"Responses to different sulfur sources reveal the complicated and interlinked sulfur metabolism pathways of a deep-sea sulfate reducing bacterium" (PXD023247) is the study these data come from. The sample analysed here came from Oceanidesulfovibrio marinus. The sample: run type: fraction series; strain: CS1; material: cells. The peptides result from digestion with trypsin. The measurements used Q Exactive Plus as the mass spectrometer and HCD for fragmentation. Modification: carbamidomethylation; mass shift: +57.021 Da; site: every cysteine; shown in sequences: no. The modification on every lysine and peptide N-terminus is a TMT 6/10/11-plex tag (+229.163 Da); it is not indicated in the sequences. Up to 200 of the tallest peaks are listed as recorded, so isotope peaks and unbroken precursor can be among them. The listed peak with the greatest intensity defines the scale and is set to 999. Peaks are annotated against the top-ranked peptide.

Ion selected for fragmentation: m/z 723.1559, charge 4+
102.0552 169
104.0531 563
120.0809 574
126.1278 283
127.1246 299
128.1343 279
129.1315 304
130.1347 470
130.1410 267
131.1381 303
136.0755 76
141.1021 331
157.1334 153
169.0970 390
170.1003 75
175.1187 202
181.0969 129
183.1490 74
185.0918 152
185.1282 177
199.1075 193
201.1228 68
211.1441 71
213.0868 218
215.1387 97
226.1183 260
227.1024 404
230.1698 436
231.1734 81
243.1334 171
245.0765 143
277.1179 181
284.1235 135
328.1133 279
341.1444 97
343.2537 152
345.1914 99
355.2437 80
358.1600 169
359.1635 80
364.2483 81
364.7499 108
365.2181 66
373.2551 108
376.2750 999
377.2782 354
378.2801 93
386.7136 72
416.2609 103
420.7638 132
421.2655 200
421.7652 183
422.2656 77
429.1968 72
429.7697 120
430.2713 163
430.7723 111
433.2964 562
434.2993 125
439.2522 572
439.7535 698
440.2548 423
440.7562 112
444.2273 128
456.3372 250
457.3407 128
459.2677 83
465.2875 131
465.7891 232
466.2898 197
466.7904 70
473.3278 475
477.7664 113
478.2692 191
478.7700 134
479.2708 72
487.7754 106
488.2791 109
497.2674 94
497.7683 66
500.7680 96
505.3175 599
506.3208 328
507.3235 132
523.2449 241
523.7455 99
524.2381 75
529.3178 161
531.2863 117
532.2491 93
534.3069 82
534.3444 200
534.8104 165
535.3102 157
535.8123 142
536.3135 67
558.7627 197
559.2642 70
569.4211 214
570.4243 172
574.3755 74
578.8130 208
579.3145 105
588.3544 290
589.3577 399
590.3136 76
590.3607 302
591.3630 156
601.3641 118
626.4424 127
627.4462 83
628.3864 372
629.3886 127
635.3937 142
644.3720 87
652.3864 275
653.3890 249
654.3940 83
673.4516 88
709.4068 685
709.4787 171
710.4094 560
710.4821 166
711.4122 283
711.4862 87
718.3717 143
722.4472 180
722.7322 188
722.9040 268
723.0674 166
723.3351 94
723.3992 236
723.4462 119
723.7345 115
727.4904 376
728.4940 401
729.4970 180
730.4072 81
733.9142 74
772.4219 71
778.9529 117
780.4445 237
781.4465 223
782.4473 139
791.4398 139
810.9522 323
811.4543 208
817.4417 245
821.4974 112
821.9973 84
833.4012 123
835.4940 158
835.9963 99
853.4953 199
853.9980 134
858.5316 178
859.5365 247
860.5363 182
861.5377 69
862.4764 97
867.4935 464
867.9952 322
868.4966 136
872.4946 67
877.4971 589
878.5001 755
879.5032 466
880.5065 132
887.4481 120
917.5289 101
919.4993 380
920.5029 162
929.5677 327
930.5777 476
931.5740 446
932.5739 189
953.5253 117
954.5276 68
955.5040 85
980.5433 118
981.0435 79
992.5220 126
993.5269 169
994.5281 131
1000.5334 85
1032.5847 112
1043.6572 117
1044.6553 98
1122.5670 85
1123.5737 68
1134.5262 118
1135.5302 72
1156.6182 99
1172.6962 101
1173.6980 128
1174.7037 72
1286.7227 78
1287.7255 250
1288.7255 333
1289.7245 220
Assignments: y1 +R 175.1187 | y3 +VV 373.2551 | y4 +D 488.2791 | y5 +L 601.3641 | y6 +E 730.4072 | y7 +S 817.4417 | y10 +PEL 1156.6182 | y10^2 578.8130 | b11^2 733.9142 | b13^2 +PG 810.9522 | b14^2 +L 867.4935 | b16^2 +PE 980.5433 | y3-18 355.2437 | b4-64 652.3864 | imm E 102.0552 | imm M 104.0531 | whole tag 230.1698 | reporter ion 126.1278 | reporter ion 127.1246 | reporter ion 128.1343 | reporter ion 129.1315 | reporter ion 130.1347 | reporter ion 130.1410 | reporter ion 131.1381 | whole tag iso1 231.1734 | y10^2 iso1 579.3145 | b13^2 iso1 811.4543 | b14^2 iso1 867.9952 | b14^2 iso2 868.4966 | b16^2 iso1 981.0435
Proposed peptide: M(+15.99)LPEALLRPEAPGLPELSELDVVR
Posterior probability: 0.90
Modified residues: oxidation on M1; Precursor error: +2.1 ppm; Explained intensity: 17%; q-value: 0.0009